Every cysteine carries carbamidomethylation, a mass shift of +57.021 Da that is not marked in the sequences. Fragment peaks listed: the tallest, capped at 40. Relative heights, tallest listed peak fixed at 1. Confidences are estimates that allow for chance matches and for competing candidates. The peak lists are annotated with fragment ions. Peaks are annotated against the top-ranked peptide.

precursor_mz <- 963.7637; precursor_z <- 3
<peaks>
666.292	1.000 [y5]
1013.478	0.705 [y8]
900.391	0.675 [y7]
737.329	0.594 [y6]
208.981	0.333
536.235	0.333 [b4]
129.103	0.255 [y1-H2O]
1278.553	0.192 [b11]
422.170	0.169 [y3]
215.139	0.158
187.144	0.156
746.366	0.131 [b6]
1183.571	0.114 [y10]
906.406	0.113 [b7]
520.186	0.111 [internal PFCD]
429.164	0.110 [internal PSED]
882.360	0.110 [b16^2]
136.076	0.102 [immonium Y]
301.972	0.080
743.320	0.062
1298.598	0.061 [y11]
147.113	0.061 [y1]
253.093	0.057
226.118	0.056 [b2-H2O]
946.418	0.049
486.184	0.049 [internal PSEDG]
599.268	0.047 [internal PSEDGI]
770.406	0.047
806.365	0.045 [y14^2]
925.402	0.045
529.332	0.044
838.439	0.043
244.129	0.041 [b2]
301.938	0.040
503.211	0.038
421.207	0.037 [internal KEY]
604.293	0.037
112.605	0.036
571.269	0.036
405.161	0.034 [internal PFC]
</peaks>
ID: DKEYPLCGSNNPSEDGIIYAPFCDK (confident)
PTMs: only the fixed ones
Chemical formula: C125H185N31O44S2
Precursor mass error: +2.1 ppm
Matched intensity: 80%
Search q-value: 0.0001
Order not shown by the fragments: D1-K2, E3-Y4, P5-L6, G8-N11, P12-E14, P21-F22, C23-D24

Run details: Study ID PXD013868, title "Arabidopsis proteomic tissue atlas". Sample species: Arabidopsis thaliana. Tissues homogenized, trypsin digested; full proteome fractionated by hydrophilic strong anion exchange (24 fractions), phosphopeptides IMAC-enriched and basic RP fractionated; native SEC (Superose 6, 80 fractions); DDA on Q Exactive HF. Sample conditions: strain: Columbia-0; genotype: wild type. Protein digestion was performed with trypsin. Mass spectrometer Q Exactive HF, fragmentation HCD.